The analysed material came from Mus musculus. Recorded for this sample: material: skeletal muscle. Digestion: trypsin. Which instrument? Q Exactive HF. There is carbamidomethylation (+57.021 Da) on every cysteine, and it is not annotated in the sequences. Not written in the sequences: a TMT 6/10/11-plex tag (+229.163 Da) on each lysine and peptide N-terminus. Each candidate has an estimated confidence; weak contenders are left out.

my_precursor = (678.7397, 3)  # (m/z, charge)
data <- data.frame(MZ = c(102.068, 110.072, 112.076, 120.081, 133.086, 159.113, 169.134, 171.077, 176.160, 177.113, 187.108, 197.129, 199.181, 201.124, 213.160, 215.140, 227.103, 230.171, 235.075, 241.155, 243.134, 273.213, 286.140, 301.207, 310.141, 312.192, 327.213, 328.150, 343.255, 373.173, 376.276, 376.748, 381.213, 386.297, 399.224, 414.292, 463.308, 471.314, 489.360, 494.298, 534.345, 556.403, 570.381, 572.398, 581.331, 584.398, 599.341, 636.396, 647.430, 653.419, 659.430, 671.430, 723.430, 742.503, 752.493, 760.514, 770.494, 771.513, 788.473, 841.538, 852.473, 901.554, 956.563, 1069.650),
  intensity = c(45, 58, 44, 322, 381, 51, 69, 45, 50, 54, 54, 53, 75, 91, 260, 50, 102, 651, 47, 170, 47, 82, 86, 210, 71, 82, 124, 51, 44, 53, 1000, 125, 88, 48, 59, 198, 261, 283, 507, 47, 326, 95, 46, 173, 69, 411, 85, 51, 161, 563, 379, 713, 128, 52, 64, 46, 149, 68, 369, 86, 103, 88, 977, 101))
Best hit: AIGLSVADLIESM[+15.9949]LK
Estimated confidence: near certain
Close rivals: none
Bond coverage: 14 of 14
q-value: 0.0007
Protein: L-lactate dehydrogenase B chain (Ldhb, P16125)
Location: 252-266
Taxon: Mus musculus
Measured neutral mass: 2033.197 Da
Peptide ends: one end was not made by the enzyme
Stretches of unproven order: none
Matched peaks:
159.11 → internal-SV-CO
187.11 → internal-SV
201.12 → internal-LS
215.14 → internal-IE-CO
230.17 → whole tag
235.08 → internal-SM[+15.9949]
243.13 → internal-IE
273.21 → a1
286.14 → internal-VAD
301.21 → b1
373.17 → internal-SVAD
376.28 → y1
386.30 → a2
399.22 → internal-VADL
414.29 → b2
471.31 → b3
489.36 → y2
556.40 → a4
572.40 → y3-CH4SO
584.40 → b4
636.40 → y3
653.42 → b5-H2O
659.43 → y4-CH4SO
671.43 → b5
723.43 → y4
742.50 → a6
752.49 → b6-H2O
770.49 → b6
788.47 → y5-CH4SO
841.54 → b7
852.47 → y5
901.55 → y6-CH4SO
956.56 → b8
1069.65 → b9